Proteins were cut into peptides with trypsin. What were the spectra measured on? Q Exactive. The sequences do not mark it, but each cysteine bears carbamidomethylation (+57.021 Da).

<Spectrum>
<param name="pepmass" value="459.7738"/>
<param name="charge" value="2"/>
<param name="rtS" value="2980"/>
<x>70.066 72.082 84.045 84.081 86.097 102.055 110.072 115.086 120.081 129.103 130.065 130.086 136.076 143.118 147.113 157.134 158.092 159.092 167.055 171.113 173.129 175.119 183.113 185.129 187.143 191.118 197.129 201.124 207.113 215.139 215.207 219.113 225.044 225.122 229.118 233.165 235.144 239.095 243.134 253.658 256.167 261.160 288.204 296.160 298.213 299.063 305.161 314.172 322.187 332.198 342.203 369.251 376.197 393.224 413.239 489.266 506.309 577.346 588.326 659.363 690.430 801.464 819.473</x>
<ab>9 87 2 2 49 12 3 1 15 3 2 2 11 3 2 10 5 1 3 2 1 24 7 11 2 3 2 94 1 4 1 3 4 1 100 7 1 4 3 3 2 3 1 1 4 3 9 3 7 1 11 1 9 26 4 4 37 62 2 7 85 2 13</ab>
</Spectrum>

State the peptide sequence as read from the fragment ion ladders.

The precursor's neutral mass is 917.533 Da, given m/z 459.7738 and charge 2+.

y ladder as read from the C-terminus, with water plus a proton (19.018) as the base:
y1 175.119: +156.101 = R
y2 322.187: +147.068 = F
y3 393.224: +71.037 = A
y4 506.309: +113.085 = L/I
y5 577.346: +71.037 = A
y6 690.430: +113.084 = L/I
y7 819.473: +129.043 = E
Intact peptide (MH+) less the final y ion: 99.07 = V

b ions in order from the N-terminus, measured from a proton (1.007):
b2 229.118: +228.111 = a gap (could be D + L/I, or E + V, or M + P, in either order)
b3 342.203: +113.085 = L/I
b4 413.239: +71.036 = A

With a calculated mass of 917.533 Da, VELAIAFR is the matched peptide. Note that the steps do not separate L from I.

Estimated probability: 0.99
Annotation: b2 at 229.12; a2 at 201.12; immonium V at 72.08; y6 at 690.43; y5 at 577.35; immonium L/I at 86.10; y4 at 506.31; y3 at 393.22; y1 at 175.12; immonium F at 120.08; y7 at 819.47; immonium E at 102.06; int LA at 185.13; b3 at 342.20; int LA-28 at 157.13; y2-17 at 305.16; y3-17 at 376.20; y2 at 322.19; y1-17 at 158.09; int EL-28 at 215.14; b4 at 413.24; int LAI at 298.21; int ELA at 314.17; int AF-28 at 191.12; y4^2 at 253.66; int EL at 243.13; int AF at 219.11; y7-18 at 801.46; immonium E-18 at 84.05; int AIA at 256.17; int EL-18 at 225.12; int LAIA at 369.25; int IAF at 332.20; int ELA-18 at 296.16